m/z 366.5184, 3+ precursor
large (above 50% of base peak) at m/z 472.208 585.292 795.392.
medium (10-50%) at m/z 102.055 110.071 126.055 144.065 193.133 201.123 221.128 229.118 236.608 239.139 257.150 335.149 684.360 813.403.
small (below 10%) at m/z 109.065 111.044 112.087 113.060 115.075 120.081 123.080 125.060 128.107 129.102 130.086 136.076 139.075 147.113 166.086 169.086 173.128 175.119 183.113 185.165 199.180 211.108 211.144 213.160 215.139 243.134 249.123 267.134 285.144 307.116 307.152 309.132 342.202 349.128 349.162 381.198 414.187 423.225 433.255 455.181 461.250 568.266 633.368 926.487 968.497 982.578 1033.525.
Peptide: (+42.01)-ELEVIHC(+57.02)R
How sure: 85%
Could also be: -
Mods: acetylation on the N-terminus and carbamidomethylation on C7
Formula: C46H76N14O15S
Mass error: -0.1 ppm
Intensity explained: 70%
Bond coverage: 7 of 7
Order taken from the database: none
Identified fragments:
102.055,immonium E
110.071,immonium H
112.087,immonium R-NH3
144.065,a1
175.119,y1
185.165,internal-VI-CO
201.123,internal-EV-CO
211.108,internal-EV-H2O
213.160,internal-VI
215.139,internal-LE-CO
229.118,internal-EV
236.608,y3^2
243.134,internal-LE
257.150,a2
267.134,b2-H2O
285.144,b2
335.149,y2
342.202,internal-LEV
414.187,b3
455.181,y3-NH3
472.208,y3
568.266,y4-NH3
585.292,y4
684.360,y5
795.392,y6-H2O
813.403,y6
926.487,y7

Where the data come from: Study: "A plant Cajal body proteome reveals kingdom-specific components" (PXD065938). The material is from Nicotiana benthamiana. The sample: material: leaf nuclear fractions and isolated Cajal bodies; extract: fluorescence-activated sorted nuclei and particles, crosslink reversed; method: label-free, Orbitrap Exploris 480, top20 HCD; pooled peak list. Digestion protease: trypsin. Fragment m/z values are singly charged equivalents where a charge could be assigned, and as recorded otherwise.